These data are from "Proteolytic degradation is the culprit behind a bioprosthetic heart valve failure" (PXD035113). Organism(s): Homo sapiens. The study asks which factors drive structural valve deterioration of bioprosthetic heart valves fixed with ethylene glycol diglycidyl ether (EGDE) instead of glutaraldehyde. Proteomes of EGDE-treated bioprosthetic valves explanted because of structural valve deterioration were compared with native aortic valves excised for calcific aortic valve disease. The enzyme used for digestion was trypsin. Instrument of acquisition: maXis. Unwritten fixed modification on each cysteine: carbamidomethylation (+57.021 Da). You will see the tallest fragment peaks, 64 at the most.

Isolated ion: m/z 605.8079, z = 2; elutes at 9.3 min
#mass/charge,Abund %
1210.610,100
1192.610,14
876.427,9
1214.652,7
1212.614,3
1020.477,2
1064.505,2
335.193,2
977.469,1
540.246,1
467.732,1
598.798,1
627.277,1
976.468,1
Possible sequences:
1) SRVTMSVDTSK [fairly confident, 90%]
Modified residues: none | Calculated monoisotopic mass: 1209.6023 Da | Mass error: -0.9 ppm | Explained intensity: 78% | Bonds covered: 3 of 10 | From protein: Immunoglobulin heavy variable 4-28 (IGHV4-28, A0A0C4DH34) | Residues: 85-95 | Species: Homo sapiens | Residues whose order the peaks leave open: S1-D8
Peak labels: y3 (335.19), b8 (876.43), b9 (977.47), b10 (1064.51), precursor (1210.61)